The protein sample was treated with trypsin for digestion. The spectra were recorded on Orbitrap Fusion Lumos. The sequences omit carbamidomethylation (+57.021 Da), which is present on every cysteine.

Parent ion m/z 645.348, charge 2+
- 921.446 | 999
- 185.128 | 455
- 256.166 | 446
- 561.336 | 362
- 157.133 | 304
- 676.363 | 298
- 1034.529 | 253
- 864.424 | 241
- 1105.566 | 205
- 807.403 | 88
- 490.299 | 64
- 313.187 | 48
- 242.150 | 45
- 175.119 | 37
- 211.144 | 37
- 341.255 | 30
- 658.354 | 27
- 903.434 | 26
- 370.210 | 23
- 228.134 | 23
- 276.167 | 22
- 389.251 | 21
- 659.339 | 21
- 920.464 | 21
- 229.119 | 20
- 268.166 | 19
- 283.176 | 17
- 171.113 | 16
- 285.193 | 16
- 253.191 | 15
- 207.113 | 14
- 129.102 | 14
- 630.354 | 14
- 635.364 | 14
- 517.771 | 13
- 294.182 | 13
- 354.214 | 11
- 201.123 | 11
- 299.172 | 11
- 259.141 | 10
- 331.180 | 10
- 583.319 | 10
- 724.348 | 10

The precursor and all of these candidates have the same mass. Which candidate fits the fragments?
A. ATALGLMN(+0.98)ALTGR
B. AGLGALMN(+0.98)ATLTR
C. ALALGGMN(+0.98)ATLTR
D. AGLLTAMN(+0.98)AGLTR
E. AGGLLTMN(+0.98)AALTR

C (ALALGGMN(+0.98)ATLTR). Matched b and y ions per candidate: 2 for A, 10 for B, 14 for C, 5 for D and 4 for E.

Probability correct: 0.99
Assignments: a2 = 157.133, int LG = 171.113, y1 = 175.119, b2 = 185.128, int LGG = 228.134, int ALG = 242.150, b3 = 256.166, y2-NH3 = 259.141, y2 = 276.167, int ALGG = 299.172, y3 = 389.251, y4 = 490.299, y10++ = 517.771, y5 = 561.336, y6-H2O = 658.354, y6-NH3 = 659.339, y6 = 676.363, y7 = 807.403, y8 = 864.424, y9-H2O = 903.434, y9 = 921.446, y10 = 1034.529, y11 = 1105.566